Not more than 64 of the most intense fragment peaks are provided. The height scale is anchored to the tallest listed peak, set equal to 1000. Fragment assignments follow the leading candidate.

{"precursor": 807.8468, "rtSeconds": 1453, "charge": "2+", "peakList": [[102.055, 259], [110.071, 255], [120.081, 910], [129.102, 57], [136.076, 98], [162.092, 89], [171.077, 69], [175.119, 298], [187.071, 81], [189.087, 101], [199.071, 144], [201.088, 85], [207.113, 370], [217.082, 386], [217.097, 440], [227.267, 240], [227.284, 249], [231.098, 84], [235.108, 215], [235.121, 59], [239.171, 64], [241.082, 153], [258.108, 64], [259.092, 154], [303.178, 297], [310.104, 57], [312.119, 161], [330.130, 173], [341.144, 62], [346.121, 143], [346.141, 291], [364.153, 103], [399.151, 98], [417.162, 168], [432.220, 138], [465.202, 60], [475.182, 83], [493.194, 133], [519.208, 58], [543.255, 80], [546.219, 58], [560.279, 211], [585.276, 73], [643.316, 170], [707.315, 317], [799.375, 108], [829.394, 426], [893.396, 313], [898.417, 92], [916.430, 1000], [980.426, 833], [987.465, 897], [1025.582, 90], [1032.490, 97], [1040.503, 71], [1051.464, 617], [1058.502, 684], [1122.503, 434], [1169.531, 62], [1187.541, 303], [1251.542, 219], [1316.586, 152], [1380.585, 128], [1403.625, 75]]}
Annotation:
175.119: y1 +R
303.178: y2 +Q
432.220: y3 +E
560.279: y4 +Q
707.315: y5 +M[Oxidation]
893.396: y6 +W
980.426: y7 +S
1051.464: y8 +A
1122.503: y9 +A
1251.542: y10 +E
1380.585: y11 +E
235.108: b2 +FS
364.153: b3 +E
493.194: b4 +E
543.255: y4-NH3
643.316: y5-CH4SO
829.394: y6-CH4SO
916.430: y7-CH4SO
987.465: y8-CH4SO
1058.502: y9-CH4SO
1187.541: y10-CH4SO
1316.586: y11-CH4SO
1403.625: y12-CH4SO
217.097: b2-H2O
346.141: b3-H2O
475.182: b4-H2O
546.219: b5-H2O
207.113: a2
465.202: a4
189.087: int SE-CO
199.071: int SE-H2O
201.088: int EA
217.082: int SE
231.098: int EE-CO
241.082: int EE-H2O
258.108: int QE
259.092: int EE
312.119: int EEA-H2O
330.130: int EEA
417.162: int SEEA
102.055: immonium E
120.081: immonium F
Ranking: {"FSEEAASWM[Oxidation]QEQR": "99%"}
Calculated mass: 1613.6780 Da | Error: +0.6 ppm | Share of listed intensity explained: 84% | Bonds covered: 11 of 12 | Observed mass: 1613.679 Da

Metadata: Protease for the digest: trypsin. Acquired with HCD fragmentation.